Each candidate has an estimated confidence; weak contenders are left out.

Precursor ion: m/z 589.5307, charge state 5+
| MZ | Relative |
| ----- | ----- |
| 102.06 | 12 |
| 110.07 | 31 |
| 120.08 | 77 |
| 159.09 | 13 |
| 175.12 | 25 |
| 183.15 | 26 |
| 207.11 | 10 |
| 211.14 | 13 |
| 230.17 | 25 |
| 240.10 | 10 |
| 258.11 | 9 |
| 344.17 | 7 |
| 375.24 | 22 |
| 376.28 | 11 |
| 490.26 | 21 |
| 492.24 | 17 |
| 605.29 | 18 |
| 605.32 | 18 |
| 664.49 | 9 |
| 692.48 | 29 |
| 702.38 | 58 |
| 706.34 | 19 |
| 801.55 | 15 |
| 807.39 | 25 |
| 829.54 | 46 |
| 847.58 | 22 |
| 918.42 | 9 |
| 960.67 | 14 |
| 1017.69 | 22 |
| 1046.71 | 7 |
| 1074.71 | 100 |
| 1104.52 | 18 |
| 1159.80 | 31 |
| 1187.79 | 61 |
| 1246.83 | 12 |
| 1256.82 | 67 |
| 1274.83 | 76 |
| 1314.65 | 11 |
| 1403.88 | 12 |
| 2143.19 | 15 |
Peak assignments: y1 +R 175.12, y3 +MW 492.24, y4 +L 605.32, y5 +P 702.38, b6 692.48, b7 +H 829.54, b17 2143.19, y2-17 344.17, a6 664.49, a7 801.55, Imm-H 110.07, Imm-W 159.09, tag ion 230.17
Proposed sequence: RPVLLLHPLGGWTK(tmt)DDDVPLMWR (confidence 0.90)
Mods: a TMT 6/10/11-plex tag on K14 | Calculated mass: 2942.6156 Da | Intensity explained: 30% | Bonds covered: 7 of 22 | Source protein: Bifunctional 3'-phosphoadenosine 5'-phosphosulfate synthase 1 (PAPSS1, O43252) | Protein positions: 446-468 | Precursor neutral mass: 2942.617 Da | Order taken from the database: R1-L6, P8-D17, M21-W22

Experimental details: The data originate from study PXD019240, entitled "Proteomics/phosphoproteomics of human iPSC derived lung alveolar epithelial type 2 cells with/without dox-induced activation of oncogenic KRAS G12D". The sample was obtained from Homo sapiens. Recorded for this sample: strain: iPSC line with NKX2-1 GFP and SFTPC tdTomato reporters; material: iPSC-derived alveolar epithelial type 2 cells; genotype: doxycycline-inducible KRAS G12D in AAVS1; extract: whole proteome; tmt mix: doxycycline vs vehicle. Digestion protease: trypsin. Data acquired on Q Exactive HF-X. Peaks come from MaxQuant's processed lists, in which most multiply charged fragments are given as 1+.